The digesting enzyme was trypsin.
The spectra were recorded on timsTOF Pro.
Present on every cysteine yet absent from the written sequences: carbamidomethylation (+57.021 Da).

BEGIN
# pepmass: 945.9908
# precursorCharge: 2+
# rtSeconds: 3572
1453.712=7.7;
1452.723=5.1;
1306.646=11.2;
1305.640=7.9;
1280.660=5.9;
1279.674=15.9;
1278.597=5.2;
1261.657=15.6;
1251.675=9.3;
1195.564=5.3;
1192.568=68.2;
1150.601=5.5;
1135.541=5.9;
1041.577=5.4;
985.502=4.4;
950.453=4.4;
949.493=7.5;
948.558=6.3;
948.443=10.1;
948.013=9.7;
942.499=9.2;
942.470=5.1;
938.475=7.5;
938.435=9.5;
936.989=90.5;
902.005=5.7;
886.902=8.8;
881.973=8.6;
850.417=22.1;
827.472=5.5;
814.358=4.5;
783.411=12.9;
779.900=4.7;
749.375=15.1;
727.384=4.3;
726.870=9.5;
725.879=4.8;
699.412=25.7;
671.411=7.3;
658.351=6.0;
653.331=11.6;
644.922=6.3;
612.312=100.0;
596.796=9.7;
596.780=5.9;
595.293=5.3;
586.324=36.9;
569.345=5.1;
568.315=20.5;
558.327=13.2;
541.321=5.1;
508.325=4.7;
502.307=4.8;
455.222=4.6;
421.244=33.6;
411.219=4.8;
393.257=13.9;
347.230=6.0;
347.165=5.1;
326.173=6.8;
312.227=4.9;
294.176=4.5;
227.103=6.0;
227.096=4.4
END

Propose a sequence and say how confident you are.
EPVIFIGADVTHPPAGDR (near certain, 99%)

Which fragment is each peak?
612.312	y6
936.989	parent-H2O 2+
1192.568	y12
586.324	b5
421.244	b4-H2O
699.412	b6
850.417	y8
568.315	b5-H2O
1279.674	b12
1261.657	b12-H2O
749.375	y7
783.411	y15 2+
653.331	y13 2+
1306.646	y13 M+1
596.796	y12 2+
726.870	y14 2+
1251.675	a12
942.499	b9
1305.640	y13
949.493	y9
671.411	a6
326.173	b3
227.103	b2
1135.541	y11
827.472	b8
1041.577	b10
595.293	y6-NH3
1452.723	y14
347.165	y3

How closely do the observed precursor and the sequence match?
Error +1.8 ppm vs. calculated m/z 945.9891.

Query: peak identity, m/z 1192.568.
The peak at m/z 1192.568 is y12: the last 12 residues (GADVTHPPAGDR), charge 1+.